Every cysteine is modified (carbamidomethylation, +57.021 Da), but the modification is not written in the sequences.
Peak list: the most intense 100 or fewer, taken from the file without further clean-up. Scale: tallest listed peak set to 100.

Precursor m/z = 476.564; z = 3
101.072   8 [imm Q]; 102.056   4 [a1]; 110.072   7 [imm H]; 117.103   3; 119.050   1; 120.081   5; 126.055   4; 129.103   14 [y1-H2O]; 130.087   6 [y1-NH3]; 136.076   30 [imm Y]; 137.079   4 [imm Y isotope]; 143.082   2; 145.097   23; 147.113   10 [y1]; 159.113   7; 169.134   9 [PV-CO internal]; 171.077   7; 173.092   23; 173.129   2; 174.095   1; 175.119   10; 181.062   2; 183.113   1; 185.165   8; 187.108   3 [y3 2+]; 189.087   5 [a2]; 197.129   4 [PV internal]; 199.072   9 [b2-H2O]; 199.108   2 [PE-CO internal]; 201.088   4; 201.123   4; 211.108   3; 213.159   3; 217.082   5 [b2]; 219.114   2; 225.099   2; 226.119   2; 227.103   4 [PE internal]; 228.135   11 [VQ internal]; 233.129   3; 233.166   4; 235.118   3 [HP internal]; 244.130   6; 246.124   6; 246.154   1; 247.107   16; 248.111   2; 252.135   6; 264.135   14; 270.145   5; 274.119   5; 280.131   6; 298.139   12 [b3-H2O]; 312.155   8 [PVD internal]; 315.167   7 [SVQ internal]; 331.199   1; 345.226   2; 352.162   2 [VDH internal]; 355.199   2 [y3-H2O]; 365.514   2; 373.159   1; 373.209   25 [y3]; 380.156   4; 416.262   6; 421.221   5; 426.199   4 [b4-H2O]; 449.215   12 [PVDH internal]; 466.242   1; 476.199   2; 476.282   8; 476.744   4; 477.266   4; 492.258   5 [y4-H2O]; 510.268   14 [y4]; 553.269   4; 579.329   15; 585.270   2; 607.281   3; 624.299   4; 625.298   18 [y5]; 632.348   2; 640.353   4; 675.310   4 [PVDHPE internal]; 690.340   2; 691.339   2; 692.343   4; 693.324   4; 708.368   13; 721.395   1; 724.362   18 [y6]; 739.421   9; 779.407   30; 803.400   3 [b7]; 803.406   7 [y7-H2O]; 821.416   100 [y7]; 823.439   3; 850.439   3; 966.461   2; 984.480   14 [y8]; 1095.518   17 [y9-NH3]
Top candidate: ESVQYPVDHPEK
Match probability: 99%
Molecular formula: C63H94N16O22 | Intensity explained: 55% | Bond coverage: 8 of 11 | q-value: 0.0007 | Source protein: CDC48 protein (SMACR_00109, A0A8S8ZNS3) | Position in protein: 512-523 | Taxon: Sordaria macrospora | Order not fixed by the main ion series: E1-S2, V3-Q4, P10-E11

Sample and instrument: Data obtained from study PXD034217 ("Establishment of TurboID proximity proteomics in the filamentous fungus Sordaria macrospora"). Derived from Sordaria macrospora. Sample details: material: mycelium; medium: Sordaria Westergaard's medium with 50 nM biotin and 40 mg/L arginine; time: 4 days growth; treatment: biotin boost 10 µM, 30 min; extract: biotin affinity purification (Strep-Tactin). The protease used was trypsin. The instrument used was Q Exactive HF. The peak lists were processed by MaxQuant, which moves fragments of known charge to their 1+ m/z.